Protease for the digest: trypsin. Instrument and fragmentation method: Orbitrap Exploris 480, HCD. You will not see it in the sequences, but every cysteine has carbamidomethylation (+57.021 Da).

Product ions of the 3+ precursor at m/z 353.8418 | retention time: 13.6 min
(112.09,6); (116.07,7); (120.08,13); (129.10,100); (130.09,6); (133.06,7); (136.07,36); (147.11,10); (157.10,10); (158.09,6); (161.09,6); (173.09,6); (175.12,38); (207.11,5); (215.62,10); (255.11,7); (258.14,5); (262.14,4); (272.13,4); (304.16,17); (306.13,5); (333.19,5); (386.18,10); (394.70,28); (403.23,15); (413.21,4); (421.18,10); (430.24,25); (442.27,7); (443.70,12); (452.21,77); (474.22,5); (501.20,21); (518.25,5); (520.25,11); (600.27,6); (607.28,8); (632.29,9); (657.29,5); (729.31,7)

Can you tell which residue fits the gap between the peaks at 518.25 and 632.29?
A gap of 114.04 fits asparagine (N), residue mass 114.04.

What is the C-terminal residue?
That is arginine (R).

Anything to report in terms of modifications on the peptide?
No, there is none to report.

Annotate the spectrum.
175.12	y1 +R
304.16	y2 +E
403.23	y3 +V
518.25	y4 +D
632.29	y5 +N
394.70	y6^2+ +R
452.21	y7^2+ +D
157.10	b2 +GV
657.29	b6
158.09	y1-NH3
443.70	y7-NH3^2+
129.10	a2
272.13	int. DR
501.20	int. DRND
112.09	immonium R-NH3

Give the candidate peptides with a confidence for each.
GVDRNDVER
Estimated confidence: very high, 99%
Next best: -

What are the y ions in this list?
y1, y2, y3, y4, y5, y6 and y7.

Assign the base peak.
Ion: a2. m/z: 129.10. Corresponds to the first 2 residues (GV), charge 1+, minus CO.

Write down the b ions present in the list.
b2 and b6.